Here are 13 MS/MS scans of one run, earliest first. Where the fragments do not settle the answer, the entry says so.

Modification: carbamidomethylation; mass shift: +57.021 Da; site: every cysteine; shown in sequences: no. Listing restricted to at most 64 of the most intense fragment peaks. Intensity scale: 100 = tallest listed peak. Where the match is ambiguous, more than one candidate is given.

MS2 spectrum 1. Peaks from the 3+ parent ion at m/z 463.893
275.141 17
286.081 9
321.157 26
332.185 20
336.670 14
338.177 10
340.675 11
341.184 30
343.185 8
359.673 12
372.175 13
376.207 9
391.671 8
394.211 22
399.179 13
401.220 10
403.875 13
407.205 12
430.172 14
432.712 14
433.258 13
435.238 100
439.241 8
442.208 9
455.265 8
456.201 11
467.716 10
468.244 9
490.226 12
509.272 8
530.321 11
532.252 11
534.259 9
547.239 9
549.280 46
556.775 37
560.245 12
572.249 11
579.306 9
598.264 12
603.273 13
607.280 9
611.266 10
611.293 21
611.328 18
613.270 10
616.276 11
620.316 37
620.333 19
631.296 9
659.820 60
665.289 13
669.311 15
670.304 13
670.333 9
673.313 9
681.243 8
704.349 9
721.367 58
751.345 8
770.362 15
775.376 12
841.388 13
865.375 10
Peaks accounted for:
y3 435.24
y11^2 659.82
y6 721.37
y4 549.28
y5 620.32
internal-PKD 341.18
y2-NH3 321.16
b4-H2O 394.21
y10^2 611.29
y4^2 275.14
b7 770.36
b6 669.31
b8 841.39
internal-PKDPC 598.26
y4-NH3 532.25
y2 338.18
y9^2 547.24
y6-NH3 704.35
b5 509.27
Leading candidate: APKDPCTANPYR - confident, 99%
Chemical formula: C59H92N18O19S

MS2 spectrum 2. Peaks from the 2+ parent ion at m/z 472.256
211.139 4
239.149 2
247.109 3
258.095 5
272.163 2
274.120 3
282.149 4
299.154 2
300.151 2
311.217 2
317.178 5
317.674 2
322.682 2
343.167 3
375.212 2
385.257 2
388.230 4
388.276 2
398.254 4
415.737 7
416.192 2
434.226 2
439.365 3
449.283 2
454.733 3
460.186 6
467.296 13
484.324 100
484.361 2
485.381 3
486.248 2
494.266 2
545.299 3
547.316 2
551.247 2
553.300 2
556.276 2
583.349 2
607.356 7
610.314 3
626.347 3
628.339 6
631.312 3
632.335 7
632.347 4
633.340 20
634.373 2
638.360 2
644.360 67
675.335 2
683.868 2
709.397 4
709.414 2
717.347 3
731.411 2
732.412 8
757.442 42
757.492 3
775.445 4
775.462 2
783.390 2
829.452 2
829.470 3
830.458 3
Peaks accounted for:
y4 484.32
y5 644.36
y6 757.44
y4-NH3 467.30
b4 460.19
b3-H2O 282.15
internal-LC 274.12
a3 272.16
b3 300.15
y5^2 322.68
Leading candidate: GELCPVLR - likely, 75%

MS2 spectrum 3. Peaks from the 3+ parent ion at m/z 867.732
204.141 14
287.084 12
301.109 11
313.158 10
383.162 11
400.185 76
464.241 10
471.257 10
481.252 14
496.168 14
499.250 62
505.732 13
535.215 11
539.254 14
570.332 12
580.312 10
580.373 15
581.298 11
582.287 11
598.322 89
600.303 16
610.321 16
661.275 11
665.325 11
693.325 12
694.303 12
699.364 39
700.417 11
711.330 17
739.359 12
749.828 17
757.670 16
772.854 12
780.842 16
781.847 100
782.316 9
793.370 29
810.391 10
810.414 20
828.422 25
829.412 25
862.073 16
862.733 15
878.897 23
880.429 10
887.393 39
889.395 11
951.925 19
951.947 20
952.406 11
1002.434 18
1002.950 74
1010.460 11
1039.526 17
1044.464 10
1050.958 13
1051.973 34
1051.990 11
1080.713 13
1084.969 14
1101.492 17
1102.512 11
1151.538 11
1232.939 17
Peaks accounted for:
y14^2 781.85
b6 598.32
b4 400.19
b5 499.25
y16^2 887.39
b7 699.36
y19^2 1051.97
b8 828.42
y17^2 951.93
y18^2 1002.43
b10 1039.53
y20^2 1101.49
y9^2 505.73
y6 693.33
y9 1010.46
b4-NH3 383.16
b6-NH3 581.30
b3 301.11
a5 471.26
b8-H2O 810.39
b6-H2O 580.31
Leading candidate: NADVVVTEPNPPENDGPYTEQMGK - probable, 90%
Chemical formula: C110H169N29O42S

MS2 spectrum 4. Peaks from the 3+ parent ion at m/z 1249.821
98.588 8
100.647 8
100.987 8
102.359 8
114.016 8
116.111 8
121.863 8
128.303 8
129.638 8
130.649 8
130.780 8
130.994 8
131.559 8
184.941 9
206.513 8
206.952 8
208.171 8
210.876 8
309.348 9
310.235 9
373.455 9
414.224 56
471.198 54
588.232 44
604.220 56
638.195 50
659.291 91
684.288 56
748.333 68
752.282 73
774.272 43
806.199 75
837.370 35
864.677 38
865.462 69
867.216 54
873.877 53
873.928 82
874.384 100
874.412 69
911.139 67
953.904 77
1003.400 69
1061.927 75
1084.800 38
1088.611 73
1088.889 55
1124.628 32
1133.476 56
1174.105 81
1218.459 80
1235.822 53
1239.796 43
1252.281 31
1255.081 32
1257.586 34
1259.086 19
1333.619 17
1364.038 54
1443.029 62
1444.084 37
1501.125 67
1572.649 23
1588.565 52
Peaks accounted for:
y15^2 isotope 874.38
y11^2 659.29
y16^2 953.90
y6 748.33
y15^2 873.88
Leading candidate: LDDEDYLCEDGCQNNCPACTPDQTQHYEGSR - possible, 60%

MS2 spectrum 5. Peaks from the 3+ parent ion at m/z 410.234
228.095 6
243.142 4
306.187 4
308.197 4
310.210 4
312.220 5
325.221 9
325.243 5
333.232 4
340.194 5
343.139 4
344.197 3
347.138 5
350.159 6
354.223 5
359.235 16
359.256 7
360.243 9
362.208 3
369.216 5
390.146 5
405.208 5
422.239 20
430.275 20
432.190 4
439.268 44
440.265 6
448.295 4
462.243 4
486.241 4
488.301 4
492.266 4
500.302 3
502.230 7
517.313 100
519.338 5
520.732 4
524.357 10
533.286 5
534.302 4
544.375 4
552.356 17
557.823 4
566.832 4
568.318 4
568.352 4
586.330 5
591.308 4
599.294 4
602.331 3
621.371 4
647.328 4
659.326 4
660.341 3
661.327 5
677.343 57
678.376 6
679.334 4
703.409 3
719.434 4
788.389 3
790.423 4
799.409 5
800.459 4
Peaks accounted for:
y5 517.31
y6 677.34
b4 439.27
y4 430.28
b4-NH3 422.24
b5 552.36
y3 359.24
a5 524.36
internal-KPV 325.22
b3 340.19
internal-CSAA 390.15
b7 799.41
b9-H2O^2 462.24
y6-H2O 659.33
internal-PVI 310.21
y10^2 557.82
b2 243.14
internal-ICSA 432.19
y7 790.42
Leading candidate: NKPVICSAAIR - confident, 99%
Chemical formula: C52H93N17O15S

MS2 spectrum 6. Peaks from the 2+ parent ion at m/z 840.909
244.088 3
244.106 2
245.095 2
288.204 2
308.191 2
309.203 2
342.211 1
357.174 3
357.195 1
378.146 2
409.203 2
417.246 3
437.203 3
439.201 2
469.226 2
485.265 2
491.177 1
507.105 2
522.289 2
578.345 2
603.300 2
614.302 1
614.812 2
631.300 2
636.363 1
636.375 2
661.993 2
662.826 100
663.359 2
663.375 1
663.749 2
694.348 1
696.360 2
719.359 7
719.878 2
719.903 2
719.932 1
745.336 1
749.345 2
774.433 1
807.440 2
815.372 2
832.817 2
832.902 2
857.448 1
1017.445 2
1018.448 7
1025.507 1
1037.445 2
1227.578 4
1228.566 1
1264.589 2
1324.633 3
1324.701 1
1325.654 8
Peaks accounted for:
y10^2 662.83
y11^2 719.36
y9 1227.58
b3 357.17
b2 244.09
y3 417.25
b4-NH3 437.20
y10 1324.63
y7 1017.45
y2 288.20
b10 1264.59
y5 694.35
internal-PPICYN 745.34
y9^2 614.30
Leading candidate: DQLPPICYNYEIR - confident, 99%
Chemical formula: C75H113N19O23S

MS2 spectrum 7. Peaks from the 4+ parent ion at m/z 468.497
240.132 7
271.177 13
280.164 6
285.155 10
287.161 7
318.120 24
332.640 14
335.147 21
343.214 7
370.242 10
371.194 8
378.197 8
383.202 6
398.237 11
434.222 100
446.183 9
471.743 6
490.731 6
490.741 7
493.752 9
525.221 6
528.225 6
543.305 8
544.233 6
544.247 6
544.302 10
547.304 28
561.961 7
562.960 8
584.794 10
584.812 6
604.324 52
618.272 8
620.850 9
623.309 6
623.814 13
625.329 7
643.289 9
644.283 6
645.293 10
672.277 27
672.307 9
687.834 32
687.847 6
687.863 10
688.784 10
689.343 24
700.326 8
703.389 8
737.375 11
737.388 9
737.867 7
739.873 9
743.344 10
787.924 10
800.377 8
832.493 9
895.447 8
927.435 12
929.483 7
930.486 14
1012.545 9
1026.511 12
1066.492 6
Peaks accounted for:
y3 434.22
y5 604.32
y11^2 687.83
y4 547.30
y2-NH3 318.12
y2 335.15
a3 271.18
b4 398.24
y12^2 737.38
a4 370.24
internal-GQV 285.16
b10^2 584.79
internal-ECR 446.18
y9^2 543.31
y6 703.39
y8 929.48
b11-H2O^2 625.33
internal-RPE 383.20
b8^2 471.74
y10^2 623.31
Leading candidate: LGQVVECRPEVGLVCR - confident, 99%
Chemical formula: C78H135N25O24S2

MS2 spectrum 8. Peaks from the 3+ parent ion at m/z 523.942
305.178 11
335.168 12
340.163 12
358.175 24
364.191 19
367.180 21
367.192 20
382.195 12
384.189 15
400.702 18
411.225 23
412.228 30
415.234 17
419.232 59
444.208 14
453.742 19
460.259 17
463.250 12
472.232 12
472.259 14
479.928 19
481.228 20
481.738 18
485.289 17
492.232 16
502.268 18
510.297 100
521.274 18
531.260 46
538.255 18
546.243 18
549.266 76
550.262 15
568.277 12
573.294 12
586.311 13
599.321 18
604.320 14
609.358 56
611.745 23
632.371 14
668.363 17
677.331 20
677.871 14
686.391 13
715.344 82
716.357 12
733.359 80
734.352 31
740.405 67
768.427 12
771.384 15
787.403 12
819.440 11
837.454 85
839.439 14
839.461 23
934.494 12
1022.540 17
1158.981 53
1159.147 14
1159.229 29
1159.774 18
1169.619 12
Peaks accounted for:
y4 510.30
y7 837.45
b7-H2O 715.34
b7 733.36
b5 549.27
y6 740.41
y7^2 419.23
y5 609.36
b5-H2O 531.26
b7-H2O^2 358.18
y3 411.23
b7^2 367.18
b9^2 481.23
internal-VYT 364.19
y8-H2O^2 453.74
y9-H2O^2 502.27
a5 521.27
internal-KFPS 460.26
y12-H2O^2 668.36
b4-H2O 384.19
y7-H2O 819.44
Leading candidate: DTGKFPSPMVVYTK - probable, 90%
Chemical formula: C72H112N16O21S

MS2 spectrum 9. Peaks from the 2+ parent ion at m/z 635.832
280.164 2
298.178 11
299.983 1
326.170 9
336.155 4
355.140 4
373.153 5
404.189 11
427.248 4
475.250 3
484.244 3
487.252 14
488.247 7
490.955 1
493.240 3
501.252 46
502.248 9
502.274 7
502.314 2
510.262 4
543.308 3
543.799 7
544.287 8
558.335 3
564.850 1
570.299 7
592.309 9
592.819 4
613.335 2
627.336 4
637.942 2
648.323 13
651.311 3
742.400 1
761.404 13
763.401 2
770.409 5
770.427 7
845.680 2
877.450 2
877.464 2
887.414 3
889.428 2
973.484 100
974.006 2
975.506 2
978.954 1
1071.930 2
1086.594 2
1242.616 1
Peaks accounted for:
y8 973.48
y4 501.25
y8^2 487.25
y6 761.40
y5 648.32
y3 404.19
b3 298.18
internal-IPD 326.17
y10^2 592.31
internal-PDLFP 570.30
b7 770.41
b5 510.26
b3-H2O 280.16
Leading candidate: SPIPDLFPPCK - confident, 99%
Chemical formula: C59H91N13O16S

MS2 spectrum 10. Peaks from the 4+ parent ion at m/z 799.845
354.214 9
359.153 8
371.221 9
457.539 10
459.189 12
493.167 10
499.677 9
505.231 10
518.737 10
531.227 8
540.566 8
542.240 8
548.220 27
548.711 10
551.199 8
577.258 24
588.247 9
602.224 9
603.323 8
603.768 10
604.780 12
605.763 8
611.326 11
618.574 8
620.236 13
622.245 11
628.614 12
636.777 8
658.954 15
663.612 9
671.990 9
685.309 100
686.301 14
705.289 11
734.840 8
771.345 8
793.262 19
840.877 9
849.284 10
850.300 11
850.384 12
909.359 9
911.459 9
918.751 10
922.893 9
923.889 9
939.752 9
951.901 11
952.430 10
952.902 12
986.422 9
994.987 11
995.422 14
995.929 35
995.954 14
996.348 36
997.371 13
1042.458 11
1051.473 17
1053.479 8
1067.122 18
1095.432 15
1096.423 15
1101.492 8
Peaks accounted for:
y12^2 685.31
b9 996.35
y15^3 577.26
y19^2 1051.47
b10 1095.43
y5 611.33
y19-H2O^2 1042.46
b8 849.28
y18-NH3^2 986.42
y16^2 922.89
y18^3 663.61
y11^2 636.78
internal-PVGQC 542.24
y13^2 734.84
y6 771.35
Leading candidate: EGCVCDAGFVLSGDTCVPVGQCGCLHEGR - probable, 90%
Chemical formula: C128H202N40O46S5

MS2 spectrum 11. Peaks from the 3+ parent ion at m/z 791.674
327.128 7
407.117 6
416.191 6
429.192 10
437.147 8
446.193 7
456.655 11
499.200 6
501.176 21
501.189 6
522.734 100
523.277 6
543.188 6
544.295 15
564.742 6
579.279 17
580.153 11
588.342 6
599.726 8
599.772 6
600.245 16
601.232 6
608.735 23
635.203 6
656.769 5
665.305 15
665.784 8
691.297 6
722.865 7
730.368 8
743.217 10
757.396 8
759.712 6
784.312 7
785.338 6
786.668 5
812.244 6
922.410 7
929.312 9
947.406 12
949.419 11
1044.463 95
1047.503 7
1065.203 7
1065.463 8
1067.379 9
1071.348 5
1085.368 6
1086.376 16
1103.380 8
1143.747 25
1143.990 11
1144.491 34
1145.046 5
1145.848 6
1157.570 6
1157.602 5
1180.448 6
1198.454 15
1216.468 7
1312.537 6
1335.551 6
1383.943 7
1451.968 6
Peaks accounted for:
y9^2 522.73
y9 1044.46
internal-PGCAD 501.18
y10^2 579.28
b11-H2O 1198.45
y4 544.30
y8 947.41
b5 580.15
b6 743.22
b8 929.31
y6 730.37
b10 1103.38
b11 1216.47
b7-H2O 812.24
b10-H2O 1085.37
Leading candidate: DSCGCYSVSSILPGCADPWNK - probable, 90%
Chemical formula: C99H149N27O35S3

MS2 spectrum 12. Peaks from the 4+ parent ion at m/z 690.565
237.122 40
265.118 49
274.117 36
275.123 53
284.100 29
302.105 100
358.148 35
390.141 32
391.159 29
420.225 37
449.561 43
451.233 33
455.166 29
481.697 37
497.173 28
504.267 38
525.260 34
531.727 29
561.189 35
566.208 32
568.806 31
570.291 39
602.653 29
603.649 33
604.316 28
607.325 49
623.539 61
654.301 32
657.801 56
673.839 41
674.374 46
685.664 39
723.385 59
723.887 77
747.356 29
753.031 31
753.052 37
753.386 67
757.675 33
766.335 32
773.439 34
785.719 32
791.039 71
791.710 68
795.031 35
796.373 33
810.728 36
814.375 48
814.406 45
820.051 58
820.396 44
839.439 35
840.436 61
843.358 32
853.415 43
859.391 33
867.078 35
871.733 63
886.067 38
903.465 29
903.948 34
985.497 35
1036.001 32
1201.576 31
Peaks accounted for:
y13^2 isotope 723.89
y21^3 791.04
y13^2 723.39
y22^3 820.05
y12^3 449.56
y12^2 673.84
y7^2 420.23
a2 274.12
b5 561.19
y7 839.44
y16^2 903.47
b2-H2O 284.10
Leading candidate: DWSDGETYTCVVGHEALPHTVTER - probable, 90%
Chemical formula: C118H175N33O42S

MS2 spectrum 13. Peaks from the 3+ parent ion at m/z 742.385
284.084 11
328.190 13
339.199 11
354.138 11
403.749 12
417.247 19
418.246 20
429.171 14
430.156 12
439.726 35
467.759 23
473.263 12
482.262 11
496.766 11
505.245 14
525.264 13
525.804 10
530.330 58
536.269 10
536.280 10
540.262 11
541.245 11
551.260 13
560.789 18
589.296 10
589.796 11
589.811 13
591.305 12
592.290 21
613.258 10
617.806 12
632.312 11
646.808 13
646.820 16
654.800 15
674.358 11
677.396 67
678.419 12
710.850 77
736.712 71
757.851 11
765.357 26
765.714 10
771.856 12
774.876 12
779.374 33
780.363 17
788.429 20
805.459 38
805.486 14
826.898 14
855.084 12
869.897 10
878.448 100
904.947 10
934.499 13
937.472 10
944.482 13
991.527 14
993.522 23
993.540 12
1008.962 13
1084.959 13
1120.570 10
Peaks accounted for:
p-NH3^3 736.71
y6 677.40
y5 530.33
y7-H2O 788.43
y8 934.50
b13^2 774.88
y6^2 339.20
b5-H2O 482.26
Leading candidate: LESIGQRIACYQEFAAQLK - possible, 55%

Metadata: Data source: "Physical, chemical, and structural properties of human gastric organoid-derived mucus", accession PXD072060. Organisms in this study: Homo sapiens and Sus scrofa domesticus. Digestion of the proteins employed trypsin. Acquired on Bruker Daltonics timsTOF series.